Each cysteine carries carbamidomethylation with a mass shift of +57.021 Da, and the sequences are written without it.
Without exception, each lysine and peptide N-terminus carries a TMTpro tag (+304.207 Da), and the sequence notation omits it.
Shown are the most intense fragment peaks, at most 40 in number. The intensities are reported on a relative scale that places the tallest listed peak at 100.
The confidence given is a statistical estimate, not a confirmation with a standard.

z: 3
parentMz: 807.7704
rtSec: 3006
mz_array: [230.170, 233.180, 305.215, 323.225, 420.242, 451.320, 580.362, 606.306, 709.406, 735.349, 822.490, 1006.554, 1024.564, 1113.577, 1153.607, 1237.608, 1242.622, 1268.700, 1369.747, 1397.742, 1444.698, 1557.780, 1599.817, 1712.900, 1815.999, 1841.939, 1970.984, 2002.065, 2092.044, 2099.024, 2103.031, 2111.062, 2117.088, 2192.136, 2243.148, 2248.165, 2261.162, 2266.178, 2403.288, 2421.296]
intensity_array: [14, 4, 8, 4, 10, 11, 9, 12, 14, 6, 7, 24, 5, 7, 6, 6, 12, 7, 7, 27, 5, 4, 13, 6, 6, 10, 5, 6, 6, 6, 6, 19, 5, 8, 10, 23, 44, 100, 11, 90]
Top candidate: DADETKEW[Oxidation]IEEK (fairly high, 90%)
PTMs: oxidation on W8; Share of listed intensity explained: 49%; Observed mass: 2420.289 Da; Order taken from the database: A2-D3, T5-K6
Peaks accounted for:
precursor 2421.30
b7 1397.74
y5-H2O 1006.55
y3 709.41
b8 1599.82
b3 606.31
y1 451.32
b10 1841.94
b1 420.24
y2 580.36
tag ion 305.22
y4 822.49
b6 1268.70
a7 1369.75
y11 2002.07
y9 1816.00
y6 1153.61
b9 1712.90
b4 735.35
b11 1970.98
y5 1024.56

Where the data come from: The sample material stems from Rattus norvegicus. Recorded for this sample: material: hippocampus; time: young adult (8 weeks old at start); tmt mix: ethanol gavage and water gavage rats; fraction: 13. The digest was prepared with trypsin. The spectra were recorded on Q Exactive HF.